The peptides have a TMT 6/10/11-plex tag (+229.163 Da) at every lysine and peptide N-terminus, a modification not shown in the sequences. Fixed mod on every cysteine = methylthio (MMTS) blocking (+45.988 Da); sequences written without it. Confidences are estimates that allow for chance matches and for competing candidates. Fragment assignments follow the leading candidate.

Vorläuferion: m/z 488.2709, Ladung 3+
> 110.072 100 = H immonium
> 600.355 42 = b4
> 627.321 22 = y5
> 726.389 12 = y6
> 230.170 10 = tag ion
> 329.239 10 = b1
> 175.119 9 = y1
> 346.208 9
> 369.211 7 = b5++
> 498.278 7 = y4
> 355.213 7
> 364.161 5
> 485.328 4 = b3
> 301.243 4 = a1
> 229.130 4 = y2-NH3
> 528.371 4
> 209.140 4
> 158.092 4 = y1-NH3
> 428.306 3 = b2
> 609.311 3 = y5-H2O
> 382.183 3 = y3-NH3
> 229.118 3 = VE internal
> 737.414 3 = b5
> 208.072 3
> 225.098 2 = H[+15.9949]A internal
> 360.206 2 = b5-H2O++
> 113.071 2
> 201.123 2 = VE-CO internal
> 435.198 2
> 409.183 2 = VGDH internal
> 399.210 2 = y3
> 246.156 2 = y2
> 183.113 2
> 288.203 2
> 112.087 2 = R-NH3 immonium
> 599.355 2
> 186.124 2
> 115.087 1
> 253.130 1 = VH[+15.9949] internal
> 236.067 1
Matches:
1. VVGDHVEVH[+15.9949]AR (90%)
Precursor error: +1.2 ppm | Share of listed intensity explained: 86% | Bond coverage: 10 of 10 | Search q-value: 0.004 | From protein: Heat shock protein family B (small) member 6 (HSPB6, G1U1F6) | Observed mass: 1461.791 Da | Residues the ladder does not order: none

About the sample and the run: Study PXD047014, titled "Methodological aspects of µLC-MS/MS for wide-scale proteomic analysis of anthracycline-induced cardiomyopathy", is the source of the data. The material is from Oryctolagus cuniculus. Conditions of this sample: strain: New Zealand White; material: left ventricular myocardium; tmt channels: daunorubicin-treated and saline control, 3 animals each. Digestion was done with trypsin. Acquisition details: instrument Q Exactive, fragmentation HCD.